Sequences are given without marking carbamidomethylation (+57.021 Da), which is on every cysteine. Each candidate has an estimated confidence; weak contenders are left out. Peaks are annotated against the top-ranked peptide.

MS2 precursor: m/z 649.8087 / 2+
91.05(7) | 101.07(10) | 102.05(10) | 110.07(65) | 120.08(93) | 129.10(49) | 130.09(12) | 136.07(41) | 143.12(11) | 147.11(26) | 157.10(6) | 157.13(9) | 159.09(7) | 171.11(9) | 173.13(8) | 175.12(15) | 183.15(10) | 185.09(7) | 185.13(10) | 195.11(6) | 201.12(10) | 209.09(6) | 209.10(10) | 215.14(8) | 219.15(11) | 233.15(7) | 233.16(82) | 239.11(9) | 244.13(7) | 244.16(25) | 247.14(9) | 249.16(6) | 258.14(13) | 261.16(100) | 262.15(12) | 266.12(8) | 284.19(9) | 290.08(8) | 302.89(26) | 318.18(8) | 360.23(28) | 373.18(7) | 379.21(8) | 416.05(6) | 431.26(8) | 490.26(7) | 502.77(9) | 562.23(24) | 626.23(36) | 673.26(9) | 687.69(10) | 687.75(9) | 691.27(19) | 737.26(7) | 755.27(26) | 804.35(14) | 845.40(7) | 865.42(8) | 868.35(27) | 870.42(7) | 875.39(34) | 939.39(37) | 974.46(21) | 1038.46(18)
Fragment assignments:
147.11 y1 +K
626.23 y5
755.27 y6 +Q(deam)
868.35 y7 +L
939.39 y8 +A
1038.46 y9 +V
261.16 b2 +LF
360.23 b3 +V
431.26 b4 +A
129.10 y1-18
130.09 y1-17
244.13 y2-18
562.23 y5-64
691.27 y6-64
737.26 y6-18
804.35 y7-64
875.39 y8-64
974.46 y9-64
233.16 a2
143.12 int VA-28
157.13 int AL-28
171.11 int VA
185.13 int AL
219.15 int FV-28
247.14 int FV
284.19 int VAL
318.18 int FVA
120.08 Imm-F
Proposed peptide: LFVALQ(deam)GCM(ox)DK [confident]
Chemical formula: C56H91N13O18S2; Calculated monoisotopic mass: 1297.6046 Da; Precursor error: -1.4 ppm; Bond coverage: 6 of 10; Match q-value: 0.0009; Source protein: Very long-chain specific acyl-CoA dehydrogenase, mitochondrial (Acadvl, P50544); Location: 471-481; Neutral mass: 1297.603 Da

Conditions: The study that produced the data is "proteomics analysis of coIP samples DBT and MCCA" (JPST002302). Sample organism: Mus musculus. The sample: treatment: anti-DBT antibody pull-down. The sample was digested using trypsin. Run on Q Exactive, fragmented with HCD.